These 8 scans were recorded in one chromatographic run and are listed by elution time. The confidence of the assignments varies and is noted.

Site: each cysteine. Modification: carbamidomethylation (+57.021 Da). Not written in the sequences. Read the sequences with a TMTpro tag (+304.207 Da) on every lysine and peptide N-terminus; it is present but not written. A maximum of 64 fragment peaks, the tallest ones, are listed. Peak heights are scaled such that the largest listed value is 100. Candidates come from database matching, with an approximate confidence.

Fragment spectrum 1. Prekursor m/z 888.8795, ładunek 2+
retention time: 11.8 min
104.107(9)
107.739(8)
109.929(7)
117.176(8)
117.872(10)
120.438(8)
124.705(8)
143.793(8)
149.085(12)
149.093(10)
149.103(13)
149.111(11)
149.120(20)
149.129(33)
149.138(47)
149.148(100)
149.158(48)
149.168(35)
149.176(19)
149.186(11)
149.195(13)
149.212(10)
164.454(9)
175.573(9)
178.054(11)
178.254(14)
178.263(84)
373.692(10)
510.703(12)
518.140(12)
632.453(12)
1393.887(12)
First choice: no reliable match

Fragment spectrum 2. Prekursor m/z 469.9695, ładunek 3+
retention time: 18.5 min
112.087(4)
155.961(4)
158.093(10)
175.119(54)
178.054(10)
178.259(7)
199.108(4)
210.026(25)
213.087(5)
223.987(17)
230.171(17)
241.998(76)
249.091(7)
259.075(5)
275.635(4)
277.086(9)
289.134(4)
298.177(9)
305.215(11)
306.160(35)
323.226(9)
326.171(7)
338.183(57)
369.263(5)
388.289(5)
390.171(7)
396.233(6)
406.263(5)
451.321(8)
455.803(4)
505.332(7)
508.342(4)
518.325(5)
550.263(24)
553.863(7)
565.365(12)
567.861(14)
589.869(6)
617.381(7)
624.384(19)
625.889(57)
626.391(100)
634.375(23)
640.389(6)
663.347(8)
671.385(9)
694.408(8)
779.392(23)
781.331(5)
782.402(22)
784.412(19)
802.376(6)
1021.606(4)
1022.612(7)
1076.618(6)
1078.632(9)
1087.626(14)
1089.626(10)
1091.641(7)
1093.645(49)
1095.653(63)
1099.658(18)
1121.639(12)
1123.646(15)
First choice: KSNPVVR 60%
Fragment ions:
112.087(4) imm. R-NH3
155.961(4) unknown
158.093(10) y1-NH3+
175.119(54) y1+
178.054(10) unknown
178.259(7) unknown
199.108(4) unknown
210.026(25) unknown
213.087(5) unknown
223.987(17) unknown
230.171(17) unknown
241.998(76) unknown
249.091(7) unknown
259.075(5) unknown
275.635(4) unknown
277.086(9) unknown
289.134(4) unknown
298.177(9) unknown
305.215(11) cleaved tag
306.160(35) unknown
323.226(9) unknown
326.171(7) unknown
338.183(57) unknown
369.263(5) b1++
388.289(5) unknown
390.171(7) unknown
396.233(6) unknown
406.263(5) unknown
451.321(8) unknown
455.803(4) unknown
505.332(7) unknown
508.342(4) unknown
518.325(5) b4++
550.263(24) unknown
553.863(7) unknown
565.365(12) unknown
567.861(14) b5++
589.869(6) unknown
617.381(7) unknown
624.384(19) unknown
625.889(57) unknown
626.391(100) unknown
634.375(23) unknown
640.389(6) unknown
663.347(8) unknown
671.385(9) y6+
694.408(8) unknown
779.392(23) unknown
781.331(5) unknown
782.402(22) unknown
784.412(19) unknown
802.376(6) unknown
1021.606(4) unknown
1022.612(7) unknown
1076.618(6) unknown
1078.632(9) unknown
1087.626(14) unknown
1089.626(10) unknown
1091.641(7) unknown
1093.645(49) unknown
1095.653(63) unknown
1099.658(18) unknown
1121.639(12) unknown
1123.646(15) unknown

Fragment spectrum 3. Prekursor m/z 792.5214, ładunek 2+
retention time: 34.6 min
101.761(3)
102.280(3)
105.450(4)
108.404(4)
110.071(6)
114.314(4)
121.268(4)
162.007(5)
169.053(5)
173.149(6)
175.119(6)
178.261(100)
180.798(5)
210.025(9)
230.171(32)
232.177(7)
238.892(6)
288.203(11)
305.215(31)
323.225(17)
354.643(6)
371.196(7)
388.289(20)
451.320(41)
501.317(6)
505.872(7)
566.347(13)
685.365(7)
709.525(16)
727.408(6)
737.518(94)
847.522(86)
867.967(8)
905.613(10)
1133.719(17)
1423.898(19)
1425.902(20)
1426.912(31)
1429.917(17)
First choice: no confident match

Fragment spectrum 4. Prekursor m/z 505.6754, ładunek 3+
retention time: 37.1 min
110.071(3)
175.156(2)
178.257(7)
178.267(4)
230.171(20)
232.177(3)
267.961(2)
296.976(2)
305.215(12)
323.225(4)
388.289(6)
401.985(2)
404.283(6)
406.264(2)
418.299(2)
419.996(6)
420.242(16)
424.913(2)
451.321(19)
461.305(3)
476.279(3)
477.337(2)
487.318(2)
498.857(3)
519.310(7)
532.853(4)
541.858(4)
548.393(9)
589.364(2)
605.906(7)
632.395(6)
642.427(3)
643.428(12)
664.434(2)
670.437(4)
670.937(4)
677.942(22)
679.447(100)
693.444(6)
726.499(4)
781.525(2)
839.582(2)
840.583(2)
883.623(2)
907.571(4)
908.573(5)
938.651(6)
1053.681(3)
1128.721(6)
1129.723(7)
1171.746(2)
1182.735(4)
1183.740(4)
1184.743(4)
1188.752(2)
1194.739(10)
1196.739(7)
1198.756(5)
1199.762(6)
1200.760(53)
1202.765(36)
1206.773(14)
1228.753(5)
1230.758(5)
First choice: unknown

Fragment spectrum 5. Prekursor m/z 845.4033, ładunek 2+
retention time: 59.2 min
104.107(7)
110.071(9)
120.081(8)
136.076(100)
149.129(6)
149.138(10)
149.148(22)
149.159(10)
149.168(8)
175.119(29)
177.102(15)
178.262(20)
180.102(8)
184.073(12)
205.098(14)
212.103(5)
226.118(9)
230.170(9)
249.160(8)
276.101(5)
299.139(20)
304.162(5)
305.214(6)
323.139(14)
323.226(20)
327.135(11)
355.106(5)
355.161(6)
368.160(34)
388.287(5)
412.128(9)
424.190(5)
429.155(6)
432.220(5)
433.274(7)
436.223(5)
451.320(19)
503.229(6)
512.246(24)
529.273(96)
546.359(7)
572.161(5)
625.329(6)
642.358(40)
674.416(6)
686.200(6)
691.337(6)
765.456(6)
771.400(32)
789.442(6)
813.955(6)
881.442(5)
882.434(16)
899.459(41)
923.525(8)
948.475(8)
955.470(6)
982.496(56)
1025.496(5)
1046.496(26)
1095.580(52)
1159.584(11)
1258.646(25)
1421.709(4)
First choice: no peptide assigned

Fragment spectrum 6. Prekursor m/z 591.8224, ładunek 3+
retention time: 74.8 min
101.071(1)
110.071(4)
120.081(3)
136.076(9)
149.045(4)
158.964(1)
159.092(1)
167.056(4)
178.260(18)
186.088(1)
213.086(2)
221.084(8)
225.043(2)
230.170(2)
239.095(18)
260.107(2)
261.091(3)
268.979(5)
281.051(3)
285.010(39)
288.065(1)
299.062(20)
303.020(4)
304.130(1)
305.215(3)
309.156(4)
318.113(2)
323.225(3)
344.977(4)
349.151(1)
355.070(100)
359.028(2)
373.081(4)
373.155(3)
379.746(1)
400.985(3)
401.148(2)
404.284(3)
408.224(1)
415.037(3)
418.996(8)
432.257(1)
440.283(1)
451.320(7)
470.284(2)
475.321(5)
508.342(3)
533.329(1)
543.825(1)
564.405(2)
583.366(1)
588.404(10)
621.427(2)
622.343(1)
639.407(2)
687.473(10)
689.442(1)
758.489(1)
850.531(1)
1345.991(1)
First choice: no peptide assigned

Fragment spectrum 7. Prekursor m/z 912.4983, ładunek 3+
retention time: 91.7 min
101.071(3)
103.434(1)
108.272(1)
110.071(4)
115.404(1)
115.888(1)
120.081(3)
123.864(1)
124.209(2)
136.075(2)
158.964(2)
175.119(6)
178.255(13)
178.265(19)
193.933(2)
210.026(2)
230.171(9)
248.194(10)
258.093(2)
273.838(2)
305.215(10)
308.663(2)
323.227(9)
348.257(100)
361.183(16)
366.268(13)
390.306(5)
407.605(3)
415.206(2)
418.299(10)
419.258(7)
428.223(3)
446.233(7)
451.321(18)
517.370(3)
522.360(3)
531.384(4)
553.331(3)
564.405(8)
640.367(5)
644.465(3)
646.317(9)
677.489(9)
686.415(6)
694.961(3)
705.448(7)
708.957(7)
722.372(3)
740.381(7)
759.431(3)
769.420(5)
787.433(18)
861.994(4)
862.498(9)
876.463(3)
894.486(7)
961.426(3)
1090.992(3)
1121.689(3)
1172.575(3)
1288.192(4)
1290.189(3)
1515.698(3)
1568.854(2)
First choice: unassigned

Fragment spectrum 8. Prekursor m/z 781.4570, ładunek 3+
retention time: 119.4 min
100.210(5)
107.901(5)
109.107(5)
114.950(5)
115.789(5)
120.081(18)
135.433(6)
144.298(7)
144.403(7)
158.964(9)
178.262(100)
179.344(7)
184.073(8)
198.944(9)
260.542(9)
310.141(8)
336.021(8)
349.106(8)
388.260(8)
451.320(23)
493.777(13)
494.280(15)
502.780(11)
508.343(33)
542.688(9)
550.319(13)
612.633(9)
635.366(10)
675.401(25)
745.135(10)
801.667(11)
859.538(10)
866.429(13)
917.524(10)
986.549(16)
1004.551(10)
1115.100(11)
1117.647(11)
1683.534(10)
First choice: ELQLESLLGAFESLGK 90%
Fragment ions:
100.210(5) unknown
107.901(5) unknown
109.107(5) unknown
114.950(5) unknown
115.789(5) unknown
120.081(18) imm. F
135.433(6) unknown
144.298(7) unknown
144.403(7) unknown
158.964(9) unknown
178.262(100) unknown
179.344(7) unknown
184.073(8) unknown
198.944(9) unknown
260.542(9) unknown
310.141(8) unknown
336.021(8) unknown
349.106(8) unknown
388.260(8) unknown
451.320(23) y1+
493.777(13) unknown
494.280(15) unknown
502.780(11) unknown
508.343(33) y2+
542.688(9) unknown
550.319(13) unknown
612.633(9) unknown
635.366(10) unknown
675.401(25) b3+
745.135(10) unknown
801.667(11) unknown
859.538(10) unknown
866.429(13) unknown
917.524(10) b5+
986.549(16) b6-H2O+
1004.551(10) b6+
1115.100(11) unknown
1117.647(11) b7+
1683.534(10) unknown

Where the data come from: The biological material was derived from Mus musculus. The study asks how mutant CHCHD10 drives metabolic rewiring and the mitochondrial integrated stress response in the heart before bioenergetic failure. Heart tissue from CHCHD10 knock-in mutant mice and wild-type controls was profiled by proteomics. Experimental condition: material: heart. Enzyme used for proteolysis: trypsin. For these measurements the instrument was Orbitrap Fusion Lumos and fragmentation was done by HCD.